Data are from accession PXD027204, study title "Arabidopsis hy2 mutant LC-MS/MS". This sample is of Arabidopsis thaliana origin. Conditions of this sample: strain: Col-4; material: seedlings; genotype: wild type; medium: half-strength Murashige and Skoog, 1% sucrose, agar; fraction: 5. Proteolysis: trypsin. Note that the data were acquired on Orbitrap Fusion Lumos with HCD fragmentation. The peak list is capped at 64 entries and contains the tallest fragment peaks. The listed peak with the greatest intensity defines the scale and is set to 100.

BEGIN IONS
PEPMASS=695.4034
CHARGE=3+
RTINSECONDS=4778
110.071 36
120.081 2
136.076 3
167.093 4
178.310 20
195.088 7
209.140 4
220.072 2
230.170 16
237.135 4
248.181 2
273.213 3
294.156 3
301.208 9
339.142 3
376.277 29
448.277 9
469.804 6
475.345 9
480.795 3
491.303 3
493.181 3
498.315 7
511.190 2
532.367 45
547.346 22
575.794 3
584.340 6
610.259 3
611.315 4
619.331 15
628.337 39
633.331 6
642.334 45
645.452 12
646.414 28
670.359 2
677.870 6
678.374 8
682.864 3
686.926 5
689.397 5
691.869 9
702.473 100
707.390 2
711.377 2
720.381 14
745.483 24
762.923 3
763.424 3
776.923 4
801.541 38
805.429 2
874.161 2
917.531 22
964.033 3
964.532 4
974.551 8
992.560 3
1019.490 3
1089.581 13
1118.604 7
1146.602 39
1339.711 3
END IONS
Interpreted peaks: y1 +K[TMT6plex] = 376.277, y2 +V = 475.345, y3 +G = 532.367, y4 +L = 645.452, y5 +G = 702.473, y6 +V = 801.541, y7^2 +H = 469.804, y8^2 +G = 498.315, y10^2 +GN[Deamidated] = 584.340, y12 +GD = 1339.711, y12^2 = 670.359, b1 +[TMT6plex]-A = 301.208, b2 +F = 448.277, b3 +V = 547.346, b4 +V = 646.414, b5 +V = 745.483, b7 +GD = 917.531, b8 +G = 974.551, b9 +N[Deamidated] = 1089.581, b10 +G = 1146.602, b11^2 +H = 642.334, b12^2 +V = 691.869, b13^2 +G = 720.381, b14^2 +L = 776.923, b15^2 +G = 805.429, b11-H2O^2 = 633.331, b12-H2O^2 = 682.864, b13-H2O^2 = 711.377, a1 = 273.213, a10 = 1118.604, precursor-H2O^3 = 689.397, int. GH-CO = 167.093, int. GH = 195.088, int. HV-CO = 209.140, int. HV = 237.135, int. GHV = 294.156, immonium H = 110.071, immonium F = 120.081, intact tag = 230.170
Possible identities: {"[TMT6plex]-AFVVVGDGN[Deamidated]GHVGLGVK[TMT6plex]": "confident"}
Mods: a TMT 6/10/11-plex tag on the N-terminus, deamidation on N9 and a TMT 6/10/11-plex tag on K17; Calculated monoisotopic mass: 2083.1832 Da; Precursor error: +2.5 ppm; Share of listed intensity explained: 80%; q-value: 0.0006